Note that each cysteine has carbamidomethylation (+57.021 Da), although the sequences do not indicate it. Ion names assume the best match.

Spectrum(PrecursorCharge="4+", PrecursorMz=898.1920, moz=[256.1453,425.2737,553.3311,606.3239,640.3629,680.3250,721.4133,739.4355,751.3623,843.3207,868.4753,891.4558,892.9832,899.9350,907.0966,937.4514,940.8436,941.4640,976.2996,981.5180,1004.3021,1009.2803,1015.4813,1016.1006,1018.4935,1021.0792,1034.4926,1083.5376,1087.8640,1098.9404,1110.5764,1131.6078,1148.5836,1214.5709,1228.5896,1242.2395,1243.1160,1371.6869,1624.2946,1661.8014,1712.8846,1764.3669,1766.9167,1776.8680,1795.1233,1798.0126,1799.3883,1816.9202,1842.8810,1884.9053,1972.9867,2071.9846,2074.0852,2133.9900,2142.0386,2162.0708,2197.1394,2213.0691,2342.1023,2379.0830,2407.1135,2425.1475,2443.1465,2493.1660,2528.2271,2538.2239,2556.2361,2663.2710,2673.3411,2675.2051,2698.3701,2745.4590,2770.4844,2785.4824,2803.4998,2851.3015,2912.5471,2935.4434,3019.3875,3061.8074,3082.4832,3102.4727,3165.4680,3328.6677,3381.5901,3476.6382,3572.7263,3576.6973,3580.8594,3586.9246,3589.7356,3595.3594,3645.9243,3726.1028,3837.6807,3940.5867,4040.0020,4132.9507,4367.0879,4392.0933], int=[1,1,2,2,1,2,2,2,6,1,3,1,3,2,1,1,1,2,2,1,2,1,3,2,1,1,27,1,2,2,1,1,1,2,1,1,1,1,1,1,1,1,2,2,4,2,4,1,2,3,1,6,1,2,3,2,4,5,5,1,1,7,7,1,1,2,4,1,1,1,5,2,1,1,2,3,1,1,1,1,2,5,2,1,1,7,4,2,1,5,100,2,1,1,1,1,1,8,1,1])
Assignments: 680.33 y5, 751.36 y6 +A, 937.45 y7 +W, 1034.49 y8 +P, 1842.88 y15, 2379.08 y19, 2851.30 y23, 3165.47 y26 +QSV, 3476.64 y29 +PTL, 425.27 b4, 553.33 b5 +Q, 640.36 b6 +S, 739.44 b7 +V, 868.48 b8 +E, 1371.69 b12, 1884.91 b16, 2142.04 b18 +WA, 2213.07 b19 +A, 2342.10 b20 +E, 2443.15 b21 +T, 2556.24 b22 +L, 3019.39 y25-H2O, 721.41 b7-H2O, 2425.15 b21-H2O, 2538.22 b22-H2O, 2528.23 a22, 3589.74 parent
Candidate: LPTLQSVETELCYNVHWAAETLPWAEEM[Oxidation]KK (prob. 99%)
PTMs: oxidation on M28 | Elemental formula: C161H245N39O50S2 | Calculated monoisotopic mass: 3588.7269 Da | Error: +3.3 ppm | Explained intensity: 59% | Cleavages seen: 18 of 29 | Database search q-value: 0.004 | Species: Mus musculus

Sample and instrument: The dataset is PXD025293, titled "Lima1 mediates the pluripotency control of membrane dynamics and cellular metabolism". organism=Mus musculus. Sample details: treatment: proximity-dependent biotinylation of Lima1 interactors; extract: anti-biotin antibody enrichment of biotinylated peptides. Protease used: trypsin. Which instrument? timsTOF Pro. Where isotope peaks gave a fragment's charge, it was converted to its singly charged m/z.